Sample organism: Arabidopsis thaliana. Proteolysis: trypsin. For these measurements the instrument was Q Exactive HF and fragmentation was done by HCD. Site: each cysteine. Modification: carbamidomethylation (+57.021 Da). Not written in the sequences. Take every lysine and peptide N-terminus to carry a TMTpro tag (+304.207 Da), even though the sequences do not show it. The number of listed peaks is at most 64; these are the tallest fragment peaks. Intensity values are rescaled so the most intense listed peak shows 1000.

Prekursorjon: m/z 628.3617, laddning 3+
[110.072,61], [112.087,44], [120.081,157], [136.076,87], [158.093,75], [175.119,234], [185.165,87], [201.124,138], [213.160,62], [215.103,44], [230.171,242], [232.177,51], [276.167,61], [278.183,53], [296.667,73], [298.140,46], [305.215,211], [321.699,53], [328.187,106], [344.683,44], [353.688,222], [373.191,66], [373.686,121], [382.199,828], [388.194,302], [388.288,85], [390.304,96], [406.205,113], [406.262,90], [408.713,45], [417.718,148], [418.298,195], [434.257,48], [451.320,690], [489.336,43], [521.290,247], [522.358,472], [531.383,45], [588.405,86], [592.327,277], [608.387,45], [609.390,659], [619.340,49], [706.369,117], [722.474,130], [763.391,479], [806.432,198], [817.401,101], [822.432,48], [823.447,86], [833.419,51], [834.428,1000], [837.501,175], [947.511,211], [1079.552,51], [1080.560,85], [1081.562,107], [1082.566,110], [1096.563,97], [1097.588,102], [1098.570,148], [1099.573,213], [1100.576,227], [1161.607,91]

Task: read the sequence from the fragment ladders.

Precursor at m/z 628.3617 and 3+, hence neutral mass 1882.063 Da.

y ladder, starting at 19.018 for water plus a proton, read from the C-terminus:
y1 451.320: +432.302 = K(+304.21)
y2 522.358: +71.038 = A
y3 609.390: +87.032 = S
y4 722.474: +113.084 = L/I
y5 837.501: +115.027 = D
Last y ion to MH+: 1045.57 = an unassigned stretch

b series, N-terminal residue first, counted from a proton (1.007):
b1 406.262: +405.255 = T with the terminal +304.21
b2 521.290: +115.028 = D
b3 592.327: +71.037 = A
b4 706.369: +114.042 = N
b5 763.391: +57.022 = G
b6 834.428: +71.037 = A
b7 947.511: +113.083 = L/I
b9 1161.607: +214.096 = a gap that may be D + V (this step gives no order)

b 947.511 plus y 837.501 differs from the neutral mass plus two protons by 99.07 = V

Matched to TDANGALVDISAK, 1882.066 Da calc. The masses do not tell L from I, so that choice is not read from the ladders.

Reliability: 99%
Fragment annotation:
y1: 451.320
y2: 522.358
y3: 609.390
y4: 722.474
y5: 837.501
b1: 406.262
b2: 521.290
b3: 592.327
b4: 706.369
b5: 763.391
b6: 834.428
b7: 947.511
b9: 1161.607
b6-NH3: 817.401
a6: 806.432
internal LV-CO: 185.165
internal IS: 201.124
internal LV: 213.160
internal VD: 215.103
internal LVD: 328.187
whole tag: 305.215